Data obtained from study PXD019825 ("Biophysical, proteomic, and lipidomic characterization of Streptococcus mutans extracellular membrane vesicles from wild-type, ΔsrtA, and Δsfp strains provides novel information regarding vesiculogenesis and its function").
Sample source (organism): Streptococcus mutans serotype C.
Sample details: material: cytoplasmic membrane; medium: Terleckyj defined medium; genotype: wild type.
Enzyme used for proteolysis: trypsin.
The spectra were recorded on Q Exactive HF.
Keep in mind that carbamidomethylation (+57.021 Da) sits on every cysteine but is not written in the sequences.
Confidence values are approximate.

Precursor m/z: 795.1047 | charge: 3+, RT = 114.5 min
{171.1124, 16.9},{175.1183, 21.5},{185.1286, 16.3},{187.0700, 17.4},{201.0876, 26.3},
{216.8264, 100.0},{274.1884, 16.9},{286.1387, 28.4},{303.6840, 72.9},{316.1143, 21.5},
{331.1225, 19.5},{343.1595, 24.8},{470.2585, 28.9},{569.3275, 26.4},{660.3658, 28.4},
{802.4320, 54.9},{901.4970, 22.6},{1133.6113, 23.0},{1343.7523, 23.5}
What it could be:
* GDIIAVLPFGNSVAQVAATGQNIK: strong, 90%
Mods: none | Molecular formula: C106H175N29O33 | Bonds covered: 6 of 23 | Protein's organism: Streptococcus mutans
Peak assignments:
802.4320: y8
470.2585: b5
660.3658: y6
286.1387: b3
569.3275: b6
901.4970: y9